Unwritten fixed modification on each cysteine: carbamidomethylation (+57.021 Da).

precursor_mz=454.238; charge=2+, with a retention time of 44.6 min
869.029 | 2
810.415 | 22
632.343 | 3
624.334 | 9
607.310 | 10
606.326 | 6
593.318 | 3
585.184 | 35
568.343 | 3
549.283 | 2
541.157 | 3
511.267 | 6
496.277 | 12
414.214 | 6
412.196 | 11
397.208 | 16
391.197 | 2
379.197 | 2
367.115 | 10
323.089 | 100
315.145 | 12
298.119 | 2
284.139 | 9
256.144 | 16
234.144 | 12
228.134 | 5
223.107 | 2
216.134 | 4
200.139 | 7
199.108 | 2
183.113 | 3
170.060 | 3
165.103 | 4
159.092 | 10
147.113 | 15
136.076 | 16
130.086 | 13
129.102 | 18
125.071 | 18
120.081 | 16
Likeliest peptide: PWQVYSK - confident
Formula: C44H62N10O11
Calculated mass: 906.4600 Da
Matched intensity: 53%
Bond coverage: 6 of 6
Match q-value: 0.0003
Taxon: Trichoplusia ni
Residues the ladder does not order: none
Fragment assignments: 147.113: y(1) | 234.144: y(2) | 397.208: y(3) | 496.277: y(4) | 624.334: y(5) | 810.415: y(6) | 284.139: b(2) | 412.196: b(3) | 511.267: b(4) | 129.102: y(1)-H2O | 130.086: y(1)-NH3 | 216.134: y(2)-H2O | 379.197: y(3)-H2O | 606.326: y(5)-H2O | 607.310: y(5)-NH3 | 256.144: a(2) | 200.139: int(QV-CO) | 228.134: int(QV) | 315.145: int(WQ) | 391.197: int(QVY) | 414.214: int(WQV) | 136.076: imm. Y | 159.092: imm. W

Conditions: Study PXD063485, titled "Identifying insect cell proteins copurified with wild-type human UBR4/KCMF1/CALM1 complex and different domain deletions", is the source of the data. The material is from Trichoplusia ni. Conditions of this sample: strain: High Five cells; material: purified recombinant human UBR4/KCMF1/CALM1 complex with copurified insect proteins; extract: HisTrap affinity and size-exclusion purification. Enzyme used for proteolysis: trypsin. Acquisition: HCD on Orbitrap Exploris 480.